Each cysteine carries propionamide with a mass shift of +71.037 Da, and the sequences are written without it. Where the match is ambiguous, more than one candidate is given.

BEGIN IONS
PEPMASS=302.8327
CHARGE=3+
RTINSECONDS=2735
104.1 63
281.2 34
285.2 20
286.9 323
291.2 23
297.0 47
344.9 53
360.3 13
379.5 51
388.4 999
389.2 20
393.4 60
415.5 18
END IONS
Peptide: MSNLTGRK, 90%
Modifications: none | Formula: C36H67N13O12S | Monoisotopic mass: 905.4753 Da | Mass error: +1.1 ppm | Intensity explained: 65% | Cleavages seen: 3 of 7 | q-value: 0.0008 | Protein match: Pyruvate:ferredoxin oxidoreductase (pfo, Q183B6) | Position in protein: 250-257 | Observed mass: 905.476 Da | Residues the ladder does not order: N3-T5, G6-K8
Peak annotations: {"y3": 360.3, "y6++": 344.9, "y7++": 388.4, "precursor-H2O+++": 297.0}

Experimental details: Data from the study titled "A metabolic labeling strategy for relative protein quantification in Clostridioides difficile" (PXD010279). In terms of species, the sample is from Clostridioides difficile 630. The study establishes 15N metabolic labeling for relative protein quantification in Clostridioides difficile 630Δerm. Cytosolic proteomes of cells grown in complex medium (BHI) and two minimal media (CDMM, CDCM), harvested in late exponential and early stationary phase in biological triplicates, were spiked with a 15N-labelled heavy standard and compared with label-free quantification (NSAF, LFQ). Cytosolic protein from sonicated cells, 14N sample mixed 1:1 with 15N heavy standard, SDS-PAGE with 10 gel slices, in-gel trypsin digestion, iRT peptides; nanoLC C18 80 min gradient, LTQ Orbitrap Velos Pro, top-20 DDA. Sample details: strain: 630Δerm; material: cells; extract: cytosolic protein fraction; medium: brain heart infusion (BHI) complex medium; time: late exponential phase; internal standard: 15N-labelled cells grown on 15N-CDCM. The peptides come from proteins digested with trypsin. The peptide ions were fragmented by CID; the mass spectrometer was LTQ Orbitrap Velos. Fragment tolerance: 0.5 m/z.